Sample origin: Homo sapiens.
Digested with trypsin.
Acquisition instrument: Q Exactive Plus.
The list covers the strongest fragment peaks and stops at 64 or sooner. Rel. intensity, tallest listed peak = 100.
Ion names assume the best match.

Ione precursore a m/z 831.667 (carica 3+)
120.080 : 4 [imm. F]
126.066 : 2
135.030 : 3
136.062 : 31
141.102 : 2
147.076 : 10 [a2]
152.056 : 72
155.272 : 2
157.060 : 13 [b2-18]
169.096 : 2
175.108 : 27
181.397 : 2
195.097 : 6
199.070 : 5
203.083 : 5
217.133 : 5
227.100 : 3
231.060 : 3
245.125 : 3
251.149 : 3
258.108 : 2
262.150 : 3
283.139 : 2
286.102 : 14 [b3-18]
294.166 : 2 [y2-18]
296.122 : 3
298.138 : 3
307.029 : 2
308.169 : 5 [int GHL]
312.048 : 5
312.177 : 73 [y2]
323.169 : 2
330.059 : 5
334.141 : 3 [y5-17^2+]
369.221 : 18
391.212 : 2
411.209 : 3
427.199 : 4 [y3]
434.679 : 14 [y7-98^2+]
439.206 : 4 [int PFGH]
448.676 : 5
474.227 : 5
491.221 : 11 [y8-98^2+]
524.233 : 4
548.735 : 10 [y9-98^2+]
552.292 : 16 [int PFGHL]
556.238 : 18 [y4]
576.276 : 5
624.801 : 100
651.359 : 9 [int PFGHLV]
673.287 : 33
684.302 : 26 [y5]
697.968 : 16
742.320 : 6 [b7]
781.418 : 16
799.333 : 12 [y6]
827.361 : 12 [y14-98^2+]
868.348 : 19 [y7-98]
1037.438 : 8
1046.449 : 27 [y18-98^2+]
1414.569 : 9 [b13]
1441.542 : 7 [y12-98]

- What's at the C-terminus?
  It is arginine (R).

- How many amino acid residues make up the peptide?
  A total of 21 residues.

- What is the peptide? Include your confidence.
  SSEPFGHLVDDDDIS[+79.9663]DQEDHR
Est. probability: 99%
Also possible: -